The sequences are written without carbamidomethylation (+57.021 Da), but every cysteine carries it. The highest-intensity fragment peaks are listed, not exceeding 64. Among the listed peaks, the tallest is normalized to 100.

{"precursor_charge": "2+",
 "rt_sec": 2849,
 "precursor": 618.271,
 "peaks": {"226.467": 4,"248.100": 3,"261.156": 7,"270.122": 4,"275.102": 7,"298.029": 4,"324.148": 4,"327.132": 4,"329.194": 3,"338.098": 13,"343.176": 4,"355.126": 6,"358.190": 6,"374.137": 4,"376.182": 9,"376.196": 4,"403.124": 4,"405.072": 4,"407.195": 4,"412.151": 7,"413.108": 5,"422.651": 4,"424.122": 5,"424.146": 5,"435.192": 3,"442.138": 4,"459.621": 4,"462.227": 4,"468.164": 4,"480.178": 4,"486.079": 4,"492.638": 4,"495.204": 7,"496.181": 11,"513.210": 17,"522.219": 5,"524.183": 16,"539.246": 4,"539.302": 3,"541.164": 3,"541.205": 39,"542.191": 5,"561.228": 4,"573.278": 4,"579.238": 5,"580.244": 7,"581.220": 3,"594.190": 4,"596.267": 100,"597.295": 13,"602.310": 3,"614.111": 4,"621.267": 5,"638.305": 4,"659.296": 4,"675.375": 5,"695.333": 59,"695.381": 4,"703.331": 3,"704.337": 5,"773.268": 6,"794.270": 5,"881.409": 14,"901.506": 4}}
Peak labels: y5 at 596.267; y6 at 695.333; b4 at 541.205; a4 at 513.210; b4-NH3 at 524.183; y7 at 881.409; b3-NH3 at 338.098; y3 at 376.182; y2 at 261.156; b3 at 355.126; y4-NH3 at 522.219; y5-NH3 at 579.238; a3 at 327.132; int. WVG at 343.176; y4 at 539.246
Proposed sequence: (pyro)-QNEWVGYDNK
Posterior probability: 0.99
Molecular formula: C55H74N14O19
Share of listed intensity explained: 57%
From protein: chitinase (LOC116043514, A0A8D0AGS5)
Order not shown by the fragments: Q1-E3, N9-K10

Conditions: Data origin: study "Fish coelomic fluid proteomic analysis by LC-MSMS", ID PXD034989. Whole fluids stacked on NuPAGE gel and in-gel trypsin digested; HPLC fractions digested in solution. nanoLC on Aurora C18 column with 120 min (fluids) or 40 min (fractions) gradient, timsTOF Pro PASEF DDA. Digest: trypsin. Which instrument? timsTOF Pro.